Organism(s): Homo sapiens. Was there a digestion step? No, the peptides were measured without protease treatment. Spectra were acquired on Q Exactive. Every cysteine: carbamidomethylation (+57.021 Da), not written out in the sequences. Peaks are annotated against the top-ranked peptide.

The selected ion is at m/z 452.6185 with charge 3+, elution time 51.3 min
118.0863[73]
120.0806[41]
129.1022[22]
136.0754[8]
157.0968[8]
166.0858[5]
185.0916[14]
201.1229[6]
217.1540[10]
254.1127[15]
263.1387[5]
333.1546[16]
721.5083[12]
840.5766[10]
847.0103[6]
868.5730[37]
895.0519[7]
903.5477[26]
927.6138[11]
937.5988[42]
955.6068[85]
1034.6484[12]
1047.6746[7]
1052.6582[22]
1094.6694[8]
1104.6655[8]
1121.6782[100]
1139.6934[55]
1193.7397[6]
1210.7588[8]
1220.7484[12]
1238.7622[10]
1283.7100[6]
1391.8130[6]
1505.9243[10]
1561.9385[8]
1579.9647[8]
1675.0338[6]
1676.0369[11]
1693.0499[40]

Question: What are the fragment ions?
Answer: 118.0863 -> y(1) +V | 217.1540 -> y(2) +V | 721.5083 -> b(6) | 868.5730 -> b(7) +F | 955.6068 -> b(8) +S | 1052.6582 -> b(9) +P | 1139.6934 -> b(10) +S | 1238.7622 -> b(11) +V | 937.5988 -> b(8)-H2O | 1034.6484 -> b(9)-H2O | 1121.6782 -> b(10)-H2O | 1220.7484 -> b(11)-H2O | 840.5766 -> a(7) | 927.6138 -> a(8) | 1210.7588 -> a(11) | 157.0968 -> internal SP-CO | 185.0916 -> internal SP | 120.0806 -> imm. F

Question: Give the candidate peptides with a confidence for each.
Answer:
* KPRLLLFSPSVV - 99%

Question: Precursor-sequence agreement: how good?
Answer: With a calculated m/z of 452.6185, the error comes to 0.0 ppm.

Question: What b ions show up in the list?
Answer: b6, b7, b8, b9, b10 and b11.

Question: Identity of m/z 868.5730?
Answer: The ion at m/z 868.5730 is b(7), corresponding to the first 7 residues (KPRLLLF), charge 1+.